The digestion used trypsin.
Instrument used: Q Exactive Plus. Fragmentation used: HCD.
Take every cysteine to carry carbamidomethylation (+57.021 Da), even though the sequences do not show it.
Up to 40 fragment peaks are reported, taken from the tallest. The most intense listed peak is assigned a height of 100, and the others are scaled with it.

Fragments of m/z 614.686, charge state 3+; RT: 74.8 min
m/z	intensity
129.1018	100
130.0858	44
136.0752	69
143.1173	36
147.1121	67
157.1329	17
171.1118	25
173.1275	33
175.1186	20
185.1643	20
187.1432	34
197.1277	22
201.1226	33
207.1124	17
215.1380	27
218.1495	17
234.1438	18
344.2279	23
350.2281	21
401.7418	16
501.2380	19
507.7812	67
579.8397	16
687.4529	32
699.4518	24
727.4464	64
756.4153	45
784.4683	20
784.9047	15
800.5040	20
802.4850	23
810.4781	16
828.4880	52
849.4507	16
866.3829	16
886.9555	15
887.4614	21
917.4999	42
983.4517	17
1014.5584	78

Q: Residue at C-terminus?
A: Lysine (K)

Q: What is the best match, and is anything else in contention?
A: SLRSLGLTPDDVRVVSK
Confidence: very high, 99%
Runners-up: none found

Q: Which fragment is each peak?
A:
m/z 129.1018: y1-H2O
m/z 130.0858: y1-NH3
m/z 143.1173: internal LG-CO
m/z 147.1121: y1
m/z 171.1118: internal LG
m/z 173.1275: a2
m/z 187.1432: internal LT-CO
m/z 197.1277: internal LT-H2O
m/z 201.1226: b2
m/z 215.1380: internal LT
m/z 234.1438: y2
m/z 344.2279: y6++
m/z 401.7418: y7++
m/z 507.7812: y9++
m/z 687.4529: y6
m/z 699.4518: a7
m/z 727.4464: b7
m/z 784.4683: y7-H2O
m/z 802.4850: y7
m/z 810.4781: b8-H2O
m/z 828.4880: b8
m/z 917.4999: y8
m/z 1014.5584: y9